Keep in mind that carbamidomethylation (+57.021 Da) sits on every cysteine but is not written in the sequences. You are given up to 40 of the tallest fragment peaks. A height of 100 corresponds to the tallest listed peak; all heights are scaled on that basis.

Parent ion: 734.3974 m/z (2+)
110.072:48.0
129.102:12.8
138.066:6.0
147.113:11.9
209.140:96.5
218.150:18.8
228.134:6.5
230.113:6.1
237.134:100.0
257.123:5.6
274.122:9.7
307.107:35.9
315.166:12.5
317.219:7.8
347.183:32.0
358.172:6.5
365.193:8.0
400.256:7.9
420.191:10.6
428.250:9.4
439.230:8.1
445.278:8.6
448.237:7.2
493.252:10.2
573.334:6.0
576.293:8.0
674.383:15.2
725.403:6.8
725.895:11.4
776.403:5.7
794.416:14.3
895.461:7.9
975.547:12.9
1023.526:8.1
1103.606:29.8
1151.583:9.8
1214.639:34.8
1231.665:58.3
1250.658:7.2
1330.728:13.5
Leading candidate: HVQGASTITQQVAK (confident, 99%)
Modified residues: none; Formula: C62H106N20O21; Calculated monoisotopic mass: 1466.7841 Da; Share of listed intensity explained: 86%; Bond coverage: 10 of 13; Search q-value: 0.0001; Residues whose order the peaks leave open: G4-A5, S6-I8
Peak identities:
y1 147.11
y2 218.15
y3 317.22
y4 445.28
y5 573.33
y6 674.38
y9 975.55
y11 1103.61
y12 1231.67
y13 1330.73
b2 237.13
b3 365.19
b5 493.25
b8 794.42
b9 895.46
b9++ 448.24
b10 1023.53
b11 1151.58
b11++ 576.29
b12 1250.66
y1-H2O 129.10
y4-NH3 428.25
y12-NH3 1214.64
b3-H2O 347.18
b8-H2O 776.40
b9-H2O++ 439.23
a2 209.14
internal VQ 228.13
internal TQ 230.11
internal QQ 257.12
internal TQQ 358.17
Imm-H 110.07

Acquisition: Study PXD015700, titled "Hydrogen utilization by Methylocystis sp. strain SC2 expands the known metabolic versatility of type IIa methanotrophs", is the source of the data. Taxon: Methylocystis hydrogenophila. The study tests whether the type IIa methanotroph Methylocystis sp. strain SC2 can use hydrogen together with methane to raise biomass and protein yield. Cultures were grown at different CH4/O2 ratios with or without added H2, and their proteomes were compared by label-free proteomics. Peptides were produced with trypsin as the protease. Instrument = Q Exactive.